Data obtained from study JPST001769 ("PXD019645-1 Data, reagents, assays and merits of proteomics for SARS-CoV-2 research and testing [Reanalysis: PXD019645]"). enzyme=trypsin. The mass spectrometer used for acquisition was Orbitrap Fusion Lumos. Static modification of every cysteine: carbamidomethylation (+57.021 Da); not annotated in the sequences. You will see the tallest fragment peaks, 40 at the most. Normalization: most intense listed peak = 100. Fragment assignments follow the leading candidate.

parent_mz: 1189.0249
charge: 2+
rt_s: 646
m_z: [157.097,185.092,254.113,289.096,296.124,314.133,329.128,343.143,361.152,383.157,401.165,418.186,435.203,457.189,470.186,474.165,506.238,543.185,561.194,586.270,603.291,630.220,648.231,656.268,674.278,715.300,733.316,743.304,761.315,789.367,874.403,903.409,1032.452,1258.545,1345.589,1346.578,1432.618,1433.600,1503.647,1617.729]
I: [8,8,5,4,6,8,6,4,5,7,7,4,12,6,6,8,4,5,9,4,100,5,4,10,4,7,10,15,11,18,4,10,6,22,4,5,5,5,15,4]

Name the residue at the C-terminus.
Residue: lysine (K).

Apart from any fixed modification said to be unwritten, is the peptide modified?
None.

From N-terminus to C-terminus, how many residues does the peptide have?
21 amino acid residues.

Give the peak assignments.
  435.203 y3 +CQK
  506.238 y4 +A
  603.291 y5 +P
  789.367 y6 +W
  903.409 y7 +N
  1258.545 y10 +PEE
  1432.618 y12 +SS
  1503.647 y13 +A
  185.092 b2 +SP
  401.165 b4 +SE
  561.194 b5 +C
  648.231 b6 +S
  761.315 b7 +L
  874.403 b8 +I
  1032.452 b10 +AS
  1345.589 b13 +SPE
  586.270 y5-NH3
  254.113 b3-H2O
  383.157 b4-H2O
  543.185 b5-H2O
  630.220 b6-H2O
  743.304 b7-H2O
  157.097 a2
  733.316 a7
  289.096 int(CQ)
  296.124 int(PSE-H2O)
  314.133 int(PSE)
  329.128 int(PAC)
  343.143 int(CSL-H2O)
  361.152 int(CSL)
  470.186 int(PEEN)
  474.165 int(PSEC)
  656.268 int(PEENW)
  674.278 int(PSECSL)

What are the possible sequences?
SPSECSLIASSPEENWPACQK
Match confidence: 99%

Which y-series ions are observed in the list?
y3, y4, y5, y6, y7, y10, y12 and y13.